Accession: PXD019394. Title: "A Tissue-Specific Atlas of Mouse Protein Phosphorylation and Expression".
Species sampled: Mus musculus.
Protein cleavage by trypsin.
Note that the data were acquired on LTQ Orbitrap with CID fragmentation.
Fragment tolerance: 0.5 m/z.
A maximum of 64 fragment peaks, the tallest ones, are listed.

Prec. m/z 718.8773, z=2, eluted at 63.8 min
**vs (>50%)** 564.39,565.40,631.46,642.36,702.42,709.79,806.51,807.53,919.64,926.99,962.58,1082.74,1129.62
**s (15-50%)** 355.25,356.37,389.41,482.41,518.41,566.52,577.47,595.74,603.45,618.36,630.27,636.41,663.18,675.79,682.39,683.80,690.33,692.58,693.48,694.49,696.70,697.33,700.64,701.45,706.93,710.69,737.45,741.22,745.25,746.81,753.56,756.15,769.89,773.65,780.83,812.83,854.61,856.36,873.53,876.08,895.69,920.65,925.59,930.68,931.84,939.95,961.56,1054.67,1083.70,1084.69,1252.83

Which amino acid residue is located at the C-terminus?
K = lysine.

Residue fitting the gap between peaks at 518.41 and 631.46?
Difference 113.05, in line with leucine or isoleucine (L/I) (residue mass 113.08).

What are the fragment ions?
{"b4": 355.25, "b5": 518.41, "y5": 564.39, "a6": 603.45, "b6": 631.46, "y6": 693.48, "y6 M+1": 694.49, "prec-H2O^2": 709.79, "y7": 806.51, "b8": 873.53, "y8": 919.64, "y8 M+1": 920.65, "b9": 930.68, "b9 M+1": 931.84, "y9": 1082.74, "y9 M+1": 1083.70, "y11": 1252.83}

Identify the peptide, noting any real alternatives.
PSGLYLLEGSIC(cam)K
Certainty: near certain

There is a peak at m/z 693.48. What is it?
The peak at m/z 693.48 is assigned to y6, which represents the last 6 residues (EGSICK), charge 1+.

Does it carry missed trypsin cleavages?
No missed sites.